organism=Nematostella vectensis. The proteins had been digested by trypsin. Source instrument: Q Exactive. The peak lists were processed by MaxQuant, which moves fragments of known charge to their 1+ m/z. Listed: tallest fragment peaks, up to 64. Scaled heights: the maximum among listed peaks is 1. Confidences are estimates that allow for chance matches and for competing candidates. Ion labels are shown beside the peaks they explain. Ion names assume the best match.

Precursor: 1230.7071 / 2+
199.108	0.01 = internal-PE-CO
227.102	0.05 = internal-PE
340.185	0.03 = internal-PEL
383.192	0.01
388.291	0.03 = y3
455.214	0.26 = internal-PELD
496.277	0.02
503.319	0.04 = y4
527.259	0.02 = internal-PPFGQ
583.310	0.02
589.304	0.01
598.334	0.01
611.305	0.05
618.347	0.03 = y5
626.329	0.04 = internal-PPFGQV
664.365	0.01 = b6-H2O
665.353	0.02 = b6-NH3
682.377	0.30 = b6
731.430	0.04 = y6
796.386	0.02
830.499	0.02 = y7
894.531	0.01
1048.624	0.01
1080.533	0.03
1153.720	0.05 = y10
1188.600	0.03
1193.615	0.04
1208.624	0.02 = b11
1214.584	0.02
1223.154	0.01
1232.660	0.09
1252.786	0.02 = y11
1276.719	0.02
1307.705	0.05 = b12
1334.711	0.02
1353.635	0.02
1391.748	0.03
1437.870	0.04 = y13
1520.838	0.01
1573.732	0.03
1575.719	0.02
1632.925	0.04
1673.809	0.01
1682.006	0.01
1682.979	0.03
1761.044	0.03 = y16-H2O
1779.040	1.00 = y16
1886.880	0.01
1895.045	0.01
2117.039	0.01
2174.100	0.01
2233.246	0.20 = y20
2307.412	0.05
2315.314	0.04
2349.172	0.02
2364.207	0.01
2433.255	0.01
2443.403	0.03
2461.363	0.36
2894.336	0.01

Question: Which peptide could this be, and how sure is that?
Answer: {"VKPELDPPFGQVPLLVIDDKIK": "confident"}

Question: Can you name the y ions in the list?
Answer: y3, y4, y5, y6, y7, y10, y11, y13, y16 and y20.

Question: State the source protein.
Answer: Glutathione transferase (NEMVEDRAFT_v1g113255, A7SCI4), residues 43 to 64.

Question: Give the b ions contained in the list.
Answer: b6, b11 and b12.

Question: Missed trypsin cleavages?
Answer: Missed cleavages: 1; C-terminal to K20.